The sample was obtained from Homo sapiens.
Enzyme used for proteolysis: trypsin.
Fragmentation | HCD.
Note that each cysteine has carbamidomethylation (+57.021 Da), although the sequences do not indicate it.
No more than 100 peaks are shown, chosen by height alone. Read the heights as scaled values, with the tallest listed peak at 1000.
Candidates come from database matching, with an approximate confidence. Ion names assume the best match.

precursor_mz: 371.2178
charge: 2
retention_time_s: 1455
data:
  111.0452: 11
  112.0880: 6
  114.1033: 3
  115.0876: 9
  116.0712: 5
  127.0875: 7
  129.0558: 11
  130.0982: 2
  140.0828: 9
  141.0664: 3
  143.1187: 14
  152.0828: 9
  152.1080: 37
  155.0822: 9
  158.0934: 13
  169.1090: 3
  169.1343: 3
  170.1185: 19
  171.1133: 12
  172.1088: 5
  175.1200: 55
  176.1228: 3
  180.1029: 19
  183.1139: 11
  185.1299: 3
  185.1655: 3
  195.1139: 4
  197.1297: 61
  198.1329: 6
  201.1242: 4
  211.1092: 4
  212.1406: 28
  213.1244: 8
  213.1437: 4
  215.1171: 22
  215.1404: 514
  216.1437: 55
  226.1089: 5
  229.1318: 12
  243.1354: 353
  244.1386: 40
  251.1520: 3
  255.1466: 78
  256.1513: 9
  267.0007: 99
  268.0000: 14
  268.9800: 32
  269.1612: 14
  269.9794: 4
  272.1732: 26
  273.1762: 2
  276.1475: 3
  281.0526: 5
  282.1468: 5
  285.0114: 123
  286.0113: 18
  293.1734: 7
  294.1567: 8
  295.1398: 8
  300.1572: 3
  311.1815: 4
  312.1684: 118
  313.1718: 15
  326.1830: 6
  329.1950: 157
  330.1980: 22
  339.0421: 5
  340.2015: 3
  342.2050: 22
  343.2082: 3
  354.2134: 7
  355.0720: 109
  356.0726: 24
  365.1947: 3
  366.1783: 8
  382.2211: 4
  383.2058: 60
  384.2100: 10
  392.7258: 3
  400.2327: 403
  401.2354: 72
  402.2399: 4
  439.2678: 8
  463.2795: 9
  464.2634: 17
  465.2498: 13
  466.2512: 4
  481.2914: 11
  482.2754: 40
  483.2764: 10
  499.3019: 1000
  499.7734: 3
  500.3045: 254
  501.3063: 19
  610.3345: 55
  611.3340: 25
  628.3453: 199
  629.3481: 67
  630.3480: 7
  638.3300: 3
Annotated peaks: y5 = 499.30 | a2 = 215.14 | y4 = 400.23 | b2 = 243.14 | y5 M+1 = 500.30 | y6 = 628.35 | y3 = 329.20 | y3-NH3 = 312.17 | y2-NH3 = 255.15 | y4 M+1 = 401.24 | y6 M+1 = 629.35 | y4-NH3 = 383.21 | y1 = 175.12 | a2 M+1 = 216.14 | y6-H2O = 610.33 | b2 M+1 = 244.14 | y5-NH3 = 482.28 | y2 = 272.17 | y6-H2O M+1 = 611.33 | y3 M+1 = 330.20 | b3 = 342.21 | y5 M+2 = 501.31 | y3-NH3 M+1 = 313.17 | internal-VA-CO = 143.12 | y1-NH3 = 158.09 | internal-VA = 171.11 | y5-NH3 M+1 = 483.28 | y4-NH3 M+1 = 384.21 | internal-GP = 155.08 | y2-NH3 M+1 = 256.15 | internal-GP-CO = 127.09 | y6 M+2 = 630.35 | immonium R-NH3 = 112.09 | internal-EVA-H2O = 282.15 | y4-H2O = 382.22 | y4 M+2 = 402.24 | y1 M+1 = 176.12 | b3 M+1 = 343.21 | internal-EVA = 300.16 | y2 M+1 = 273.18
Call: LEVAGPR
Certainty: very high, 99%
Monoisotopic mass: 740.4181 Da; Explained intensity: 81%; Source protein: DNA-directed DNA/RNA polymerase mu (POLM, Q9NP87); Protein positions: 123-129; Taxon: Homo sapiens